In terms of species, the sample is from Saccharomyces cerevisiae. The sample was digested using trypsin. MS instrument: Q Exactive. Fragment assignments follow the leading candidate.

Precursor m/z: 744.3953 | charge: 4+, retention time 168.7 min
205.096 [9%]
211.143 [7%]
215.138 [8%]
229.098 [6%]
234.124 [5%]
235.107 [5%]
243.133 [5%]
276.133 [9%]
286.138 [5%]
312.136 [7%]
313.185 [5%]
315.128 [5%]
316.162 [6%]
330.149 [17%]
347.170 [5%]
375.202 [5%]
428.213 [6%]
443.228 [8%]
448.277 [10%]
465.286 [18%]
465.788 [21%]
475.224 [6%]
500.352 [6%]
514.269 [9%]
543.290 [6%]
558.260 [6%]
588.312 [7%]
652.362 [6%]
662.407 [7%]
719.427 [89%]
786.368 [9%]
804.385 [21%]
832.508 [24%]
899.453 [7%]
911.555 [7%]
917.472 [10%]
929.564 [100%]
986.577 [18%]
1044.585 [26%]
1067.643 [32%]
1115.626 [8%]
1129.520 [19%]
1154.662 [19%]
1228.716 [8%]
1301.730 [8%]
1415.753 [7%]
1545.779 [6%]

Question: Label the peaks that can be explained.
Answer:
ion	m/z
y4	448.277
y6 +TL	662.407
y7 +G	719.427
y8 +I	832.508
y9 +P	929.564
y9^2+	465.286
y10 +D	1044.585
y13 +SGL	1301.730
y14 +N	1415.753
b2 +GF	205.096
b3 +A	276.133
b5 +QA	475.224
b6 +L	588.312
b8 +DT	804.385
b9 +I	917.472
y9-H2O	911.555
b8-H2O	786.368
b9-H2O	899.453
internal IP	211.143
internal TI	215.138
internal PM	229.098
internal GLD	286.138
internal PMT-H2O	312.136
internal QAL	313.185
internal AEN	315.128
internal PMT	330.149
internal FAQ	347.170
internal QALD	428.213
internal TIPM	443.228
internal PMTLA	514.269
y9^2+ M+1	465.788

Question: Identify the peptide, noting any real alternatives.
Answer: GFAQALDTIPMTLAENSGLDPIGTLSTLK
Estimated confidence: high, 90%
Competing matches: none